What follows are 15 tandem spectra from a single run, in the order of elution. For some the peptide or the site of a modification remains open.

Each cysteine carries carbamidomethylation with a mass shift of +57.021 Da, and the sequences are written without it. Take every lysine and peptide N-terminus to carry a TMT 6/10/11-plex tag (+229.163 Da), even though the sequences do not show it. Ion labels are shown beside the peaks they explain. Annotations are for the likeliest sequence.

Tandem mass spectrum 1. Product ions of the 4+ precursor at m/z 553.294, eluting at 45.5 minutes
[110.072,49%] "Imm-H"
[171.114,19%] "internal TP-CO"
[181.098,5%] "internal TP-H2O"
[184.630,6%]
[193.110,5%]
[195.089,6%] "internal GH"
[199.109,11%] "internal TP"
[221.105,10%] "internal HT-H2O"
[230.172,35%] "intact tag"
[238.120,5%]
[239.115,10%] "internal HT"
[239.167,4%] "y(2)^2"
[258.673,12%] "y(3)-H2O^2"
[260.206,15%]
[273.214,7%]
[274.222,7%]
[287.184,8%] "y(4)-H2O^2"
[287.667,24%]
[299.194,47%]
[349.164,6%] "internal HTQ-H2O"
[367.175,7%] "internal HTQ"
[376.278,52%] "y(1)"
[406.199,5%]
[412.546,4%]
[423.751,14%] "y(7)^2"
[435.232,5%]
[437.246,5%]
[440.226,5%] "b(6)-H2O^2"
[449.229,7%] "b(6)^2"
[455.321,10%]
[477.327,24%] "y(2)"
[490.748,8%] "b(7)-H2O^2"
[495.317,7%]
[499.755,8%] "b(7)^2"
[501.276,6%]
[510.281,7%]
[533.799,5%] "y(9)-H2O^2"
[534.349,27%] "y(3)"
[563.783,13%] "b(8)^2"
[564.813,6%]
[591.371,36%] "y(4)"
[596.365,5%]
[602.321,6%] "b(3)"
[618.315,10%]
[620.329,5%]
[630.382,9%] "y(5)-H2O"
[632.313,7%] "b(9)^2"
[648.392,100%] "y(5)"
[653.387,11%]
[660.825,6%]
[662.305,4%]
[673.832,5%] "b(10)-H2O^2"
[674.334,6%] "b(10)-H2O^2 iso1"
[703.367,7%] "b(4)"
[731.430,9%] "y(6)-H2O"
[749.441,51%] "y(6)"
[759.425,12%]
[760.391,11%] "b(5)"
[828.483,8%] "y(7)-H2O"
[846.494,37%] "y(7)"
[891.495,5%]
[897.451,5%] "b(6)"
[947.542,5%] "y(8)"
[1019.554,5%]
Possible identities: {"CP(ox)VTGHTQHTPTGGGTK": "more likely than not, 75%"}

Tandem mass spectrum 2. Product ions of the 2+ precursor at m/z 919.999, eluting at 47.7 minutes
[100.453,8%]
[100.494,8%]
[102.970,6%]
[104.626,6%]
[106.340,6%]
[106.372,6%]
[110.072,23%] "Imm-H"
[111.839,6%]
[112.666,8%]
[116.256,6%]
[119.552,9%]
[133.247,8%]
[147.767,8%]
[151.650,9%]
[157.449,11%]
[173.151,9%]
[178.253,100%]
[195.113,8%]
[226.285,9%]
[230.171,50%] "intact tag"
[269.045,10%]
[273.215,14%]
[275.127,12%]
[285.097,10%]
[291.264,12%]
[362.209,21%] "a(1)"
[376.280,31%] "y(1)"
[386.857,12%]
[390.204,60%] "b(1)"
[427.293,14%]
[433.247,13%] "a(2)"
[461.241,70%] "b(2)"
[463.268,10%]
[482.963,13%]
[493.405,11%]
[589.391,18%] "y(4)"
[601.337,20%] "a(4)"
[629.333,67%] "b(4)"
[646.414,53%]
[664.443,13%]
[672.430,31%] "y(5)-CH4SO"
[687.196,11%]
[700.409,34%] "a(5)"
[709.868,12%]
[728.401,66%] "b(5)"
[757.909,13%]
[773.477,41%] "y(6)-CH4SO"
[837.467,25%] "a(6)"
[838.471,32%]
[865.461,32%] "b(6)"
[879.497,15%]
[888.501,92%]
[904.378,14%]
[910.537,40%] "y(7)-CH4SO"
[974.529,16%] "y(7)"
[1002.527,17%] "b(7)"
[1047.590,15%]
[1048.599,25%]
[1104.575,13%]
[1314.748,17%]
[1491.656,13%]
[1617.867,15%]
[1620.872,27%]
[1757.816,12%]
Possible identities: {"CAPAVHHTM(ox)GGVK": "almost certain, 99%"}
Mods: oxidation on M9 | Calculated mass: 1837.9697 Da | Bonds covered: 8 of 12 | Protein match: Urocanate reductase (Dhaf_4309, B8FUP4) | Residues the ladder does not order: P3-A4, T8-M9, G10-V12

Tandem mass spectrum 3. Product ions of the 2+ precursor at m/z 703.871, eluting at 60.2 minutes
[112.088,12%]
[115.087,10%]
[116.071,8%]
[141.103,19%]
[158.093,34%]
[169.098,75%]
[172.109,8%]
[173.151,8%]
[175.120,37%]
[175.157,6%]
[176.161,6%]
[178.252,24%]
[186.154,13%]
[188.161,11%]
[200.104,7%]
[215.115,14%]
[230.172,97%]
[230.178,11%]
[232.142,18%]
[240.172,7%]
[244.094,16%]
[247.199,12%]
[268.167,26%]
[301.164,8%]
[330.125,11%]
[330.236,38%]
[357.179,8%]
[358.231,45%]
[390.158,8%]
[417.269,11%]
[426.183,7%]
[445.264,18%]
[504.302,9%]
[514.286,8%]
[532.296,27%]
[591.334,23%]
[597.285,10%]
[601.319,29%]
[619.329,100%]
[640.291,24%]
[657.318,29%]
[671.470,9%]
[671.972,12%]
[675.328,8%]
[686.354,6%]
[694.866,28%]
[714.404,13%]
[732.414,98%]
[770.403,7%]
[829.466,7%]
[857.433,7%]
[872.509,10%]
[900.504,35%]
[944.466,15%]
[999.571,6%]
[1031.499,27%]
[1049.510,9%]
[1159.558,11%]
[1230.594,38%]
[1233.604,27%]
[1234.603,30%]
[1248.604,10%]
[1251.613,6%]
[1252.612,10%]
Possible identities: unidentified

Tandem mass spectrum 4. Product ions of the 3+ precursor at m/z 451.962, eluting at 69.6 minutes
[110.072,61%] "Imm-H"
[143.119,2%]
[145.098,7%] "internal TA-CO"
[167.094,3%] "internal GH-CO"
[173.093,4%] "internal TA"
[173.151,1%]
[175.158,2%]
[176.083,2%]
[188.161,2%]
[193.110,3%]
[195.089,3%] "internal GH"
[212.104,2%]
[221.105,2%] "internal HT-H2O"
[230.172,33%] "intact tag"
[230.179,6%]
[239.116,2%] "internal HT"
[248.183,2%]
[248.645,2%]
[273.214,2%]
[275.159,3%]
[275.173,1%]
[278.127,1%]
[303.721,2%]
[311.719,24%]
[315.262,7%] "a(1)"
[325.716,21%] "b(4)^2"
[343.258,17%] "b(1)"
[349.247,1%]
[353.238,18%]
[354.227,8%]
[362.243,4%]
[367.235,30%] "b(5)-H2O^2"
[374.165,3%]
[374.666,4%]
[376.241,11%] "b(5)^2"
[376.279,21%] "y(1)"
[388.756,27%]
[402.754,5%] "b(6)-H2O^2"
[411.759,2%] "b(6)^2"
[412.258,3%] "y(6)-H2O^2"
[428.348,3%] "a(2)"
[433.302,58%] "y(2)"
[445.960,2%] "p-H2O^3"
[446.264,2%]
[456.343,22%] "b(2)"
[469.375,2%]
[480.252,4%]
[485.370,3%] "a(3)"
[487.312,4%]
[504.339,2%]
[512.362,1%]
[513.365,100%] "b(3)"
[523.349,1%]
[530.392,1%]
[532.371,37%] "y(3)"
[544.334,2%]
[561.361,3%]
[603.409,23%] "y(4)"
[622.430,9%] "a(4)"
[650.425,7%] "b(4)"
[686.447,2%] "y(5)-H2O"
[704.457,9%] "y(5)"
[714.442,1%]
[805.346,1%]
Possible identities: {"LLGHTAVGK": "almost certain, 99%"}
Mods: only the fixed ones | Calculated mass: 1352.8546 Da | Bonds covered: 8 of 8 | Protein match: Electron transfer flavoprotein alpha/beta-subunit (Dhaf_2861, B8FXG5) | Residues the ladder does not order: none

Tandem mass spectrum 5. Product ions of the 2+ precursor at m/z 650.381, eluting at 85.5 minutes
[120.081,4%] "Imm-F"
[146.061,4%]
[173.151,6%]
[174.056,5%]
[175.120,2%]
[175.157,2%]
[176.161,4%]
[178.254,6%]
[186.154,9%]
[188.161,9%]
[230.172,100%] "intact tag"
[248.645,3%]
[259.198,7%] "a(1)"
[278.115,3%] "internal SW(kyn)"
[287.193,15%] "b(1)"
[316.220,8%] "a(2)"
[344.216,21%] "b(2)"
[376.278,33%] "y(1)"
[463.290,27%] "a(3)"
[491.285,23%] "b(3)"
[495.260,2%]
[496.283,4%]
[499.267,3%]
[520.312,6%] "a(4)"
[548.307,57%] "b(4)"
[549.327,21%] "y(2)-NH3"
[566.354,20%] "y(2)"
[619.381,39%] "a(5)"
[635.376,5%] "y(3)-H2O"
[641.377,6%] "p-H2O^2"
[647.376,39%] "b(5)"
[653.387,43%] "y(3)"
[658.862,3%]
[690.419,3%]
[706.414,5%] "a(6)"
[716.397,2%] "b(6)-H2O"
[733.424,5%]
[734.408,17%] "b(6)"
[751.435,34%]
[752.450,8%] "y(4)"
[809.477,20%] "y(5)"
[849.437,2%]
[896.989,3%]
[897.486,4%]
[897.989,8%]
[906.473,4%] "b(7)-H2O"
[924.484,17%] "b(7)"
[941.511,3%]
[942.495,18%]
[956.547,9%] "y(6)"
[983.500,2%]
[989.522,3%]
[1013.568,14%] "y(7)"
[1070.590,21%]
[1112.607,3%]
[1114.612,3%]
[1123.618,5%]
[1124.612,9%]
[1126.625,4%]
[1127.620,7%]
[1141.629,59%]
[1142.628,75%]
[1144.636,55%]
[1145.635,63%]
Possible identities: {"GGFGVSW(kyn)K": "highly likely, 90%"}
Mods: oxidation to kynurenine on W7 | Calculated mass: 1298.7389 Da | Bonds covered: 7 of 7 | Protein match: Ferredoxin-like protein (Dhaf_2773, B8FX78) | Residues the ladder does not order: none

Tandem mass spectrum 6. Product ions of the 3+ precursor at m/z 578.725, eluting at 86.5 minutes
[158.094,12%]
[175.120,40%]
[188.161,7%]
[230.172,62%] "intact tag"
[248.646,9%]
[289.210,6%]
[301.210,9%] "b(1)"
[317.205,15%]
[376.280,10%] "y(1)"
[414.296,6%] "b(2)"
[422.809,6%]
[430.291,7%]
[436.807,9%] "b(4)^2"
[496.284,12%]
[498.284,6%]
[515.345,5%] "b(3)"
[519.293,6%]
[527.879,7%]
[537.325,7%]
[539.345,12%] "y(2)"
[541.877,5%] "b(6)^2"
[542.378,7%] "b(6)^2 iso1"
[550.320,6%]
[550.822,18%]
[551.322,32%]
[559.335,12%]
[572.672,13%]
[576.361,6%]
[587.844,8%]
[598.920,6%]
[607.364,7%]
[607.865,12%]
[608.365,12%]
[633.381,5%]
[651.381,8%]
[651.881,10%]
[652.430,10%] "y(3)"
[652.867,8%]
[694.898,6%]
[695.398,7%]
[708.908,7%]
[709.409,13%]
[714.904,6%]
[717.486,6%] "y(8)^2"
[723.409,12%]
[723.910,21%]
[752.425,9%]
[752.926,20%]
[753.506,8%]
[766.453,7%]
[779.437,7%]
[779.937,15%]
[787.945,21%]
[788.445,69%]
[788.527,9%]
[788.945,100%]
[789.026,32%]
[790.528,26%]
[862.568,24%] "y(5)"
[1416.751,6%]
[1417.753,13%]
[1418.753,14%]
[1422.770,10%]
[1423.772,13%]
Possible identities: {"ALTKPILYK": "highly likely, 90%"}
Mods: only the fixed ones | Calculated mass: 1733.1424 Da | Bonds covered: 7 of 8 | Protein match: CRISPR-associated protein Cas5 (Dhaf_3937, B8FSG3) | Residues the ladder does not order: P5-I6

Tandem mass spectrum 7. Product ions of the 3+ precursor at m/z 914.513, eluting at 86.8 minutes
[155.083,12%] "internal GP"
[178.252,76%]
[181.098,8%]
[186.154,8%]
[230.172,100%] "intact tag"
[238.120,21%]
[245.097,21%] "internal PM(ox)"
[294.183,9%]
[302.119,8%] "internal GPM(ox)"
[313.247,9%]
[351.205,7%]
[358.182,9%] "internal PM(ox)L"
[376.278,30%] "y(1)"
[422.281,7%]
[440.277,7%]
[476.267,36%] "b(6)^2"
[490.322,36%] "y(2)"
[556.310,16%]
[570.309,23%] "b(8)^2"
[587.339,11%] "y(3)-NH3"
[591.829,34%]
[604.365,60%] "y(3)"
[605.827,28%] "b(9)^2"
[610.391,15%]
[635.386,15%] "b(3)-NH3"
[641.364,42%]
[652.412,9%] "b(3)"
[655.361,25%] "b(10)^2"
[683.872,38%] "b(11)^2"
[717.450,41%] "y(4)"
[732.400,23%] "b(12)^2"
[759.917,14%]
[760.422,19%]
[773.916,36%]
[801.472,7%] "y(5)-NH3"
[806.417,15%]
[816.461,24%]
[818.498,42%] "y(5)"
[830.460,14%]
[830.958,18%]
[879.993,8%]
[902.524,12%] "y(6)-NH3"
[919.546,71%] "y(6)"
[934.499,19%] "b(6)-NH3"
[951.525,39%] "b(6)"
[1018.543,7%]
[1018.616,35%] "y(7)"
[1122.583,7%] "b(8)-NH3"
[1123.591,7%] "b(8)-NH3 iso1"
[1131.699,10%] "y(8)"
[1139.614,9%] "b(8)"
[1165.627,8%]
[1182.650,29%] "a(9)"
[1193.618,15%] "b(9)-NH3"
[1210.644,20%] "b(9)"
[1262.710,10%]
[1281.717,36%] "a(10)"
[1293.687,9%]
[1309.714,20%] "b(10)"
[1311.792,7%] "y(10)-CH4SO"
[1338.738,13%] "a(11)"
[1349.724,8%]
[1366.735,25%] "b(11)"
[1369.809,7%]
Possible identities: {"IH(ox)RPSDTSAVGPM(ox)LVTTLNNK": "more likely than not, 70%"}

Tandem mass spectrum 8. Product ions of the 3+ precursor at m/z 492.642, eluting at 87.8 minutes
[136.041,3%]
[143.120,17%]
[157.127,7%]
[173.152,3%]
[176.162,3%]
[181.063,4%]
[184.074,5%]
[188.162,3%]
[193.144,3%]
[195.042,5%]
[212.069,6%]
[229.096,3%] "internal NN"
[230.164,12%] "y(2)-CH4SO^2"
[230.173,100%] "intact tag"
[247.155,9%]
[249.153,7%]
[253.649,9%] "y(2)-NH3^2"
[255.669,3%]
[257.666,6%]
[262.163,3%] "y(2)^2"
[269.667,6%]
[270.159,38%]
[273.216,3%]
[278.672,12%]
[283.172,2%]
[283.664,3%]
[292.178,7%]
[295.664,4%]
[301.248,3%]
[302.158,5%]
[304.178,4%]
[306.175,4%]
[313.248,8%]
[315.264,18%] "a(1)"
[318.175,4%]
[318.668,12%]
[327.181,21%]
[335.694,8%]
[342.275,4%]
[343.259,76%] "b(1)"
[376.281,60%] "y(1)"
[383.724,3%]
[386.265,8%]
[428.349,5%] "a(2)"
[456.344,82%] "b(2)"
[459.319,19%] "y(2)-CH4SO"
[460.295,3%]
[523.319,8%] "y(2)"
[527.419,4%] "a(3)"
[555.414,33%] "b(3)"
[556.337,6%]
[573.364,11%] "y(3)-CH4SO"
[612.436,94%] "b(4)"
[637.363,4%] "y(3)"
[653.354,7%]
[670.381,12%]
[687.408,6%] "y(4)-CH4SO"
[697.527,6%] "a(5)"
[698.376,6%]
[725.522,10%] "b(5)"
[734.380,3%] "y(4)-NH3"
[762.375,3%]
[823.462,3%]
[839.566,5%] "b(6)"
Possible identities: {"ILVGINNM(ox)K": "almost certain, 99%"}
Mods: oxidation on M8 | Calculated mass: 1474.8947 Da | Bonds covered: 8 of 8 | Protein match: Flagellin (Dhaf_4189, B8FTV4) | Residues the ladder does not order: none

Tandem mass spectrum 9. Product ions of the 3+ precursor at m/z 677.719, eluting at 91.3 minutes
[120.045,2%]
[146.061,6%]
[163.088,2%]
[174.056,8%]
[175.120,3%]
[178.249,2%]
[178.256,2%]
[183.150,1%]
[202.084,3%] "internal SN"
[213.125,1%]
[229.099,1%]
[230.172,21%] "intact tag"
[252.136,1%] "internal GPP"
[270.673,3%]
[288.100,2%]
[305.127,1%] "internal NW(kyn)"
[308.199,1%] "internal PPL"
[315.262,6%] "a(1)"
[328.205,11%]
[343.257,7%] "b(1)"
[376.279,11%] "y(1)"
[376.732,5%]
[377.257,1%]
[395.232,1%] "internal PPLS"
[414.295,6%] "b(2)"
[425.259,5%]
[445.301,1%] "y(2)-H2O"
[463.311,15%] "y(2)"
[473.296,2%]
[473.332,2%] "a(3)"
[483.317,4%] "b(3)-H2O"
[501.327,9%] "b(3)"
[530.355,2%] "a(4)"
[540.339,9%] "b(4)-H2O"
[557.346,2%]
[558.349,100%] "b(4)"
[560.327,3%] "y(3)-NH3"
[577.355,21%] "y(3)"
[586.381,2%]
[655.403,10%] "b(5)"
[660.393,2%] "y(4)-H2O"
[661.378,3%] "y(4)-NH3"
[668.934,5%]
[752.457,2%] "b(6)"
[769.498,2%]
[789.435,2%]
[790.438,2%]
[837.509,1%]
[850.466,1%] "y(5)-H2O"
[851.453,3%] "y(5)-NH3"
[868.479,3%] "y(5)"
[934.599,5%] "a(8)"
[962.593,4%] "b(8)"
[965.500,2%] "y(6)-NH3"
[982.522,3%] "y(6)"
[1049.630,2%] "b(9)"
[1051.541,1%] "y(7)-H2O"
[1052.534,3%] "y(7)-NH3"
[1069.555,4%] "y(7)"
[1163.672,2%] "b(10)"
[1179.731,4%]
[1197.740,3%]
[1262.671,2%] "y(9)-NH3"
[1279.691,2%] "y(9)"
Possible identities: {"IASGPPPLSNW(kyn)TNSK": "highly likely, 90%"}
Mods: oxidation to kynurenine on W11 | Calculated mass: 2030.1202 Da | Bonds covered: 12 of 14 | Protein match: Iron-sulfur cluster binding protein (Dhaf_3260, B8G1M6) | Residues the ladder does not order: P7-L8, W11-T12

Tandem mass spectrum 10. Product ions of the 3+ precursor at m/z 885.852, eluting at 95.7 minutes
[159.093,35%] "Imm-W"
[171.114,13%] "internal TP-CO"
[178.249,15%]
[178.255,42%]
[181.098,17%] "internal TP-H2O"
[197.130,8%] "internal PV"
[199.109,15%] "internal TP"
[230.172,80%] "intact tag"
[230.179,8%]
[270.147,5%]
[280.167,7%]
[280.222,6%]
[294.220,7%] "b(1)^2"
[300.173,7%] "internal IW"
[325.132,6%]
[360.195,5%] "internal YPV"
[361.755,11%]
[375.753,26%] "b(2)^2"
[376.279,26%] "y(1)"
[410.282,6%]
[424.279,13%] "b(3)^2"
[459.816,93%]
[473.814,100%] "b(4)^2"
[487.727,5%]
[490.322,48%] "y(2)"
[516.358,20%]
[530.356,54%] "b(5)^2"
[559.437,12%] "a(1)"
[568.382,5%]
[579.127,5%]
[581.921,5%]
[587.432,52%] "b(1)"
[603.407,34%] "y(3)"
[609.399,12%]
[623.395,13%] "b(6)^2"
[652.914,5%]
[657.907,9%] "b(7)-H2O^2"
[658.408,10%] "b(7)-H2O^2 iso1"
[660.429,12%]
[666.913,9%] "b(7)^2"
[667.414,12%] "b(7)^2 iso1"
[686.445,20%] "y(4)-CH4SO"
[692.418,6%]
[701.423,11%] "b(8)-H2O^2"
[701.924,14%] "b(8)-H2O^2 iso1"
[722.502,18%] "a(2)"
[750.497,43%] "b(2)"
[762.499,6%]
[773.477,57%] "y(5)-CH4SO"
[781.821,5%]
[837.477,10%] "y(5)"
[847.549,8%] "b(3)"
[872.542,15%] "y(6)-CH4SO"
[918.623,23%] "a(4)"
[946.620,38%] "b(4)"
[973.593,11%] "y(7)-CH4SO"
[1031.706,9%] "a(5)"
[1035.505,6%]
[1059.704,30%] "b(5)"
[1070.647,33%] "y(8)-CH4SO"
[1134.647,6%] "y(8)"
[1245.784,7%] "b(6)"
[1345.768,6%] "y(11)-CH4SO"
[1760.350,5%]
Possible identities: {"KYPVIWSSTPTVSM(ox)LNK picked at isotope +1": "almost certain, 98%"}
Mods: oxidation on M14 | Calculated mass: 2653.5122 Da | Bonds covered: 12 of 16 | Protein match: Ig domain protein (Dhaf_4481, B8FWI4) | Residues the ladder does not order: S8-T9, P10-V12, S13-M14

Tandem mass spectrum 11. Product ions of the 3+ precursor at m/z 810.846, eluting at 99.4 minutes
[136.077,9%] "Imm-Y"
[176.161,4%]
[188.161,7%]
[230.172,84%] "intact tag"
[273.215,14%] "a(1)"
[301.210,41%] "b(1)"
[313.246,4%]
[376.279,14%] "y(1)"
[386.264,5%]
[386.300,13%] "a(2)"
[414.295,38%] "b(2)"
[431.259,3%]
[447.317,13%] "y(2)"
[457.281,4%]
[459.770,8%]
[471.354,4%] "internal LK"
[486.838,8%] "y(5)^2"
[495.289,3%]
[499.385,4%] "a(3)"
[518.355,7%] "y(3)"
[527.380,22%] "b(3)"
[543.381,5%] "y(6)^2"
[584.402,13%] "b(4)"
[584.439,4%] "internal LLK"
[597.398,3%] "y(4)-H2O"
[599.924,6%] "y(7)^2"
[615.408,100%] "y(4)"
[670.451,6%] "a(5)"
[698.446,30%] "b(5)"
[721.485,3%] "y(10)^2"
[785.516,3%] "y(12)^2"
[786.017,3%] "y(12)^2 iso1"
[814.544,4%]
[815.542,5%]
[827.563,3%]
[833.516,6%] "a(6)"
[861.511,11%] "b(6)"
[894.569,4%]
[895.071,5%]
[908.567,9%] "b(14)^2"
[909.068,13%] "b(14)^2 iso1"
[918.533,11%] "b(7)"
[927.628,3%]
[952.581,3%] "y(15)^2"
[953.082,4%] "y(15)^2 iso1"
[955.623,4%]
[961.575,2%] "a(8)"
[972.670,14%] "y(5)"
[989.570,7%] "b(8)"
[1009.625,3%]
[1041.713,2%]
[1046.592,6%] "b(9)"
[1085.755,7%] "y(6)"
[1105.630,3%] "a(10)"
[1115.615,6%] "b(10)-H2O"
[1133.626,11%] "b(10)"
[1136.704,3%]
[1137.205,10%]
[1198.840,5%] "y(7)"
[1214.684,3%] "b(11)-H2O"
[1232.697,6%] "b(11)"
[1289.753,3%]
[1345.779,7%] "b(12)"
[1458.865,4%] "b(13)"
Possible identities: {"AILGNYGAGSVLLKPAAK": "almost certain, 99%"}
Mods: only the fixed ones | Calculated mass: 2429.4979 Da | Bonds covered: 17 of 17 | Protein match: Small ribosomal subunit protein uS5 (rpsE, B8G1Y3) | Residues the ladder does not order: none

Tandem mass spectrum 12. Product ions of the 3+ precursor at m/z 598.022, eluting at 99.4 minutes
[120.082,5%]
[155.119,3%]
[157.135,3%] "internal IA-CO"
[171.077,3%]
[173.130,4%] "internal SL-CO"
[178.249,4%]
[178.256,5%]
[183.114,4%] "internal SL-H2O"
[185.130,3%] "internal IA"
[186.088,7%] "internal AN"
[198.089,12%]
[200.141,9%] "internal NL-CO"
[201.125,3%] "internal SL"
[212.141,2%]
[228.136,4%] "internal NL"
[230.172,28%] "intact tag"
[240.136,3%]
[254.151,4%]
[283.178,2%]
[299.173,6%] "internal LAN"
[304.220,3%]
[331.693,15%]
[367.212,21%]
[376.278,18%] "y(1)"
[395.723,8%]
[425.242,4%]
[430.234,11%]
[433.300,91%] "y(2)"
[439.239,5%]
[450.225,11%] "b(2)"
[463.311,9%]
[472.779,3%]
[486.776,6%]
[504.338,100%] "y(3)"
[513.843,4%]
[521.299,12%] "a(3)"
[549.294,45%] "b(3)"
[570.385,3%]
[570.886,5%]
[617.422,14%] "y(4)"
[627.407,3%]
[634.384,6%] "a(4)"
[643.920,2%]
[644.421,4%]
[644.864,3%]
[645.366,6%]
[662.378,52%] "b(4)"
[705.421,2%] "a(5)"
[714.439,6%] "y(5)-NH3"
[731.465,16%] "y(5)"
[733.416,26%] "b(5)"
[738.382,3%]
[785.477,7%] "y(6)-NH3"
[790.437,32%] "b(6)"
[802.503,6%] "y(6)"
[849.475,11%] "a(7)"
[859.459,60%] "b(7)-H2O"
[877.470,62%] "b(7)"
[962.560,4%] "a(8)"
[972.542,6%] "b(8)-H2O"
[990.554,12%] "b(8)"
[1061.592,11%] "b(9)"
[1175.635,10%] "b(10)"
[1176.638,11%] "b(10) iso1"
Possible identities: {"GM(diox)VIAGSLANLAGK": "highly likely, 90%"}
Mods: dioxidation on M2 | Calculated mass: 1791.0330 Da | Bonds covered: 12 of 13 | Protein match: Alanine--glyoxylate transaminase (Dhaf_4850, B8G0A9) | Residues the ladder does not order: G1-M2

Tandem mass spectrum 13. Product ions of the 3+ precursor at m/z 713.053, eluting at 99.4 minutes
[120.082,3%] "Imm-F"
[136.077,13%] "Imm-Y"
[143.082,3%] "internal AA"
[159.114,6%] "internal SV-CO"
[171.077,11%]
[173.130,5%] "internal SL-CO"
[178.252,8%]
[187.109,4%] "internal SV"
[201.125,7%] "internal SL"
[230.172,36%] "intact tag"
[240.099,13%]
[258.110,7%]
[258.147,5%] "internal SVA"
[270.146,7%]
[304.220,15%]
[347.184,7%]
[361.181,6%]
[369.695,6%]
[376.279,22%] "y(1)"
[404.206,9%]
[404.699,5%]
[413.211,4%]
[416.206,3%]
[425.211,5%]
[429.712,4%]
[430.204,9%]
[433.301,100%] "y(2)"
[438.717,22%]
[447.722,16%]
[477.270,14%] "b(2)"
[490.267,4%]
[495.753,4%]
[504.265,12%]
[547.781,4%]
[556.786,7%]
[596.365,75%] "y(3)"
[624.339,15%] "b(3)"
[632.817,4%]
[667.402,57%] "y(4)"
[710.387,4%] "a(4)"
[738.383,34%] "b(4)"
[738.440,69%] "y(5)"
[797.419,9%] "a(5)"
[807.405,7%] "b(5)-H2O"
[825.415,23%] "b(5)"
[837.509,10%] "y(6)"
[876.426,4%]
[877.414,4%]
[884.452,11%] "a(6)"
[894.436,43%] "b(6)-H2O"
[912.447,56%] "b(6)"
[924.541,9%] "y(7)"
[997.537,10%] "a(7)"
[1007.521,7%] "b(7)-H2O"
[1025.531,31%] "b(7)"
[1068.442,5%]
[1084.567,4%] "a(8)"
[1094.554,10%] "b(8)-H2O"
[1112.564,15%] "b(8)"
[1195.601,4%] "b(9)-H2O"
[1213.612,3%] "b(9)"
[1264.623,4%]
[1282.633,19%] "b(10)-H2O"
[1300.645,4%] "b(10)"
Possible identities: {"GW(kyn)FNSSLSTSVAAYGK": "highly likely, 90%"}
Mods: oxidation to kynurenine on W2 | Calculated mass: 2136.1257 Da | Bonds covered: 14 of 15 | Protein match: Isoleucine--tRNA ligase (ileS, B8FT35) | Residues the ladder does not order: G1-W2

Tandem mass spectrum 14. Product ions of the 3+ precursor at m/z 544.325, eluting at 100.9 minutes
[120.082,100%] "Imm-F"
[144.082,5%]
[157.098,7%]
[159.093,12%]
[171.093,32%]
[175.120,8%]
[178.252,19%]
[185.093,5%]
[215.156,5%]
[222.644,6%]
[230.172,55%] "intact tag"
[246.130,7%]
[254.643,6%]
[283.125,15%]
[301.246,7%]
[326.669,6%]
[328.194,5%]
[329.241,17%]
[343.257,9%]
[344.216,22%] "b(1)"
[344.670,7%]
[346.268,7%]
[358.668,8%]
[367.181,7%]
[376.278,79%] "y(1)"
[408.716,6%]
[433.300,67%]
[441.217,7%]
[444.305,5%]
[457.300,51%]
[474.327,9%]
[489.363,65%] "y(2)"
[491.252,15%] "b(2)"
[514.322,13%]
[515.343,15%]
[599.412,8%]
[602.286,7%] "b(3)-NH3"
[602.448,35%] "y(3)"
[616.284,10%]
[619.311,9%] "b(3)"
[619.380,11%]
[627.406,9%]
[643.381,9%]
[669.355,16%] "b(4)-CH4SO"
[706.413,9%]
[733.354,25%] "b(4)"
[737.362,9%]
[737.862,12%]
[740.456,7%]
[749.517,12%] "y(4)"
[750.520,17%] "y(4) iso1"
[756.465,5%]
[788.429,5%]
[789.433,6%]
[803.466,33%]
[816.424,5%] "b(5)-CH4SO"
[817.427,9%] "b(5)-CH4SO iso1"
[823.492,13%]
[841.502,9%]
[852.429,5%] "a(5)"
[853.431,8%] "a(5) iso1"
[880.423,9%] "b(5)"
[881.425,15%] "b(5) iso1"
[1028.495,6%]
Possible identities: {"NM(ox)QNFFLLK picked at isotope +2": "highly likely, 90%"}
Mods: oxidation on M2 | Calculated mass: 1627.9162 Da | Bonds covered: 8 of 8 | Protein match: Phospho-2-dehydro-3-deoxyheptonate aldolase (Dhaf_3394, B8FPI0) | Residues the ladder does not order: none

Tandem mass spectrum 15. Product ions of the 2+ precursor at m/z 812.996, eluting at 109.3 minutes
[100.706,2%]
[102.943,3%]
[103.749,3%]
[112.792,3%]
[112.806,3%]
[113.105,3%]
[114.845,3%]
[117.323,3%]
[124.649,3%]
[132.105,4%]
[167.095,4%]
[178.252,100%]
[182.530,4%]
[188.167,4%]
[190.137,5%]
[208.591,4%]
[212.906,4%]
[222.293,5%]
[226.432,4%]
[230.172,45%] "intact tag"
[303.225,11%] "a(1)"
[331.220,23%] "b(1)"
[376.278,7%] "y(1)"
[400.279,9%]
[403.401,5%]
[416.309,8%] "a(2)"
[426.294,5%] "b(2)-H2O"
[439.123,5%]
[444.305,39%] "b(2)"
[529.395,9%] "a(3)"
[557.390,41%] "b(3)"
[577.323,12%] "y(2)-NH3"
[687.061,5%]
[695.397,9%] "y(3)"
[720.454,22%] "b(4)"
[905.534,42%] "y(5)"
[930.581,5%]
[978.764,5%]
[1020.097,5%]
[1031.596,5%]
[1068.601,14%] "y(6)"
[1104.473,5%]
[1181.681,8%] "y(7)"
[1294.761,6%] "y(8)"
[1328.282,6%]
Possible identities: {"TLIYPLTW(diox)K": "highly likely, 90%"}
Mods: dioxidation on W8 | Calculated mass: 1623.9642 Da | Bonds covered: 6 of 8 | Protein match: 60 kDa inner membrane insertion protein (Dhaf_4959, B8G0L5) | Residues the ladder does not order: P5-L6, T7-W8

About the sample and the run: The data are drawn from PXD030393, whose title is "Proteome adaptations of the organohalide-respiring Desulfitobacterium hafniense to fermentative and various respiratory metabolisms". The sample comes from Desulfitobacterium hafniense DCB-2. Cell pellets sonicated, SDS-solubilised, FASP digestion with Lys-C/trypsin, TMT10plex labelling, pooled, OFF-Gel fractionation into 12 fractions; nano RP C18 LC on Orbitrap Fusion Lumos, top-speed DDA with HCD. Sample details: strain: DCB-2; material: cells; extract: OFF-Gel peptide fraction; fraction: 12. For digestion, trypsin was used. Acquisition: HCD on Orbitrap Fusion Lumos.